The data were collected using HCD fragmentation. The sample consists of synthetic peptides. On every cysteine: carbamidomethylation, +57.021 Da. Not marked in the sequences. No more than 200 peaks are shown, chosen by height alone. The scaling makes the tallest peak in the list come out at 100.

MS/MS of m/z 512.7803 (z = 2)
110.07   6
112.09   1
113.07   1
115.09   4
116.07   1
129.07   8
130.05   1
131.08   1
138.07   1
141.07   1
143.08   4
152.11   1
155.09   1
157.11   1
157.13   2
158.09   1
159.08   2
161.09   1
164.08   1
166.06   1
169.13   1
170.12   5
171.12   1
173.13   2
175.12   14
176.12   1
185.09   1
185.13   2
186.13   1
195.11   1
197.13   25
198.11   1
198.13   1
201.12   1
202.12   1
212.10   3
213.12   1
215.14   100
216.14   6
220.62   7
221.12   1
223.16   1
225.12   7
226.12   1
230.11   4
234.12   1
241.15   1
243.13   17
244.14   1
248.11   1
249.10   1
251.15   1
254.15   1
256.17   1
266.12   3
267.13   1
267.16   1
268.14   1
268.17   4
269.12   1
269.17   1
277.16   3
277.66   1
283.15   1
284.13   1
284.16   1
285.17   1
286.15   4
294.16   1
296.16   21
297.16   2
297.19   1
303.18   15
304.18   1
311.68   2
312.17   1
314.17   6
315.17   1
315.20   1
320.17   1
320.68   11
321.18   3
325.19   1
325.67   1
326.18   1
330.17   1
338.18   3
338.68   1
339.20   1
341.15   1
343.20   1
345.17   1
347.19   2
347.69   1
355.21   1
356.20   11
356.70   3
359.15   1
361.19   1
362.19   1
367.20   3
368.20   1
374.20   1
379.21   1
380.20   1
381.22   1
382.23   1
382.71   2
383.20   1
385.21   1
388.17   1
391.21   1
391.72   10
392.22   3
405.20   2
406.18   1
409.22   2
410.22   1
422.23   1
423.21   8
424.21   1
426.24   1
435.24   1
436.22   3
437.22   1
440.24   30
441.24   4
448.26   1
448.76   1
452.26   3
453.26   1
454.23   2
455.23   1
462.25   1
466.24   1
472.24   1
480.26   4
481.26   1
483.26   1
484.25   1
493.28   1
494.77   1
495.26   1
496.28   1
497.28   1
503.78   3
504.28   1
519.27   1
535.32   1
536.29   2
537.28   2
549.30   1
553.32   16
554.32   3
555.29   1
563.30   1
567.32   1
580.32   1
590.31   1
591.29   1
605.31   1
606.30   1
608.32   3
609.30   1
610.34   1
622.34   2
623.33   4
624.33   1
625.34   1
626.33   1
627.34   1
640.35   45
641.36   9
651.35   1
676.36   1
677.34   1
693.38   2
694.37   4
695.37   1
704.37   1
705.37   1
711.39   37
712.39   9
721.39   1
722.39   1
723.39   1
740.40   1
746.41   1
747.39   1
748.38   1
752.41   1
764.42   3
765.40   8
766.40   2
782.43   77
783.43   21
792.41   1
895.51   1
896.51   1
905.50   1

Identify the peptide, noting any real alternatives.
1. EIAASLHQR - firm

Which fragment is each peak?
* 110.07 = immonium H
* 112.09 = immonium R-NH3
* 115.09 = int(AA-CO)
* 131.08 = int(AS-CO)
* 141.07 = int(AS-H2O)
* 143.08 = int(AA)
* 157.11 = y1-H2O+
* 157.13 = int(IA-CO)
* 158.09 = y1-NH3+
* 159.08 = int(AS)
* 173.13 = int(SL-CO)
* 175.12 = y1+
* 176.12 = y1+ isotope
* 185.13 = int(IA)
* 186.13 = int(IA) isotope
* 201.12 = int(SL)
* 212.10 = int(AAS-H2O)
* 215.14 = a2+
* 216.14 = a2+ isotope
* 223.16 = int(LH-CO)
* 225.12 = b2-H2O+
* 226.12 = b2-H2O+ isotope
* 230.11 = int(AAS)
* 243.13 = b2+
* 244.14 = b2+ isotope
* 251.15 = int(LH)
* 256.17 = int(IAA)
* 266.12 = int(HQ)
* 267.13 = int(HQ) isotope
* 277.16 = y4++
* 277.66 = y4++ isotope
* 285.17 = y2-H2O+
* 286.15 = y2-NH3+
* 296.16 = b3-H2O+
* 297.16 = b3-H2O+ isotope
* 303.18 = y2+
* 304.18 = y2+ isotope
* 311.68 = y5-H2O++
* 312.17 = y5-NH3++
* 314.17 = b3+
* 315.17 = b3+ isotope
* 320.17 = int(SLH-H2O)
* 320.68 = y5++
* 321.18 = y5++ isotope
* 338.18 = int(SLH)
* 343.20 = int(IAAS)
* 347.19 = y6-H2O++
* 356.20 = y6++
* 356.70 = y6++ isotope
* 367.20 = b4-H2O+
* 368.20 = b4-H2O+ isotope
* 379.21 = int(LHQ)
* 382.71 = y7-H2O++
* 383.20 = y7-NH3++
* 385.21 = b4+
* 391.72 = y7++
* 392.22 = y7++ isotope
* 409.22 = int(ASLH)
* 410.22 = int(ASLH) isotope
* 422.23 = y3-H2O+
* 423.21 = y3-NH3+
* 424.21 = y3-NH3+ isotope
* 440.24 = y3+
* 441.24 = y3+ isotope
* 448.26 = y8++
* 448.76 = y8++ isotope
* 454.23 = b5-H2O+
* 455.23 = b5-H2O+ isotope
* 466.24 = int(SLHQ)
* 472.24 = b5+
* 503.78 = prec-H2O++
* 504.28 = prec-H2O++ isotope
* 536.29 = y4-NH3+
* 553.32 = y4+
* 554.32 = y4+ isotope
* 567.32 = b6-H2O+
* 622.34 = y5-H2O+
* 623.33 = y5-NH3+
* 624.33 = y5-NH3+ isotope
* 640.35 = y5+
* 641.36 = y5+ isotope
* 693.38 = y6-H2O+
* 694.37 = y6-NH3+
* 695.37 = y6-NH3+ isotope
* 704.37 = b7-H2O+
* 711.39 = y6+
* 712.39 = y6+ isotope
* 764.42 = y7-H2O+
* 765.40 = y7-NH3+
* 766.40 = y7-NH3+ isotope
* 782.43 = y7+
* 783.43 = y7+ isotope
* 895.51 = y8+
* 896.51 = y8+ isotope

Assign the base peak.
m/z: 215.14 | Ion: a2+ | Description: the first 2 residues (EI), charge 1+, minus CO

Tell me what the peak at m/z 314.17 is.
At m/z 314.17 the ion is b3+, which denotes the first 3 residues (EIA), charge 1+.

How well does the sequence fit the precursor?
With a calculated m/z of 512.7803, the error comes to -0.1 ppm.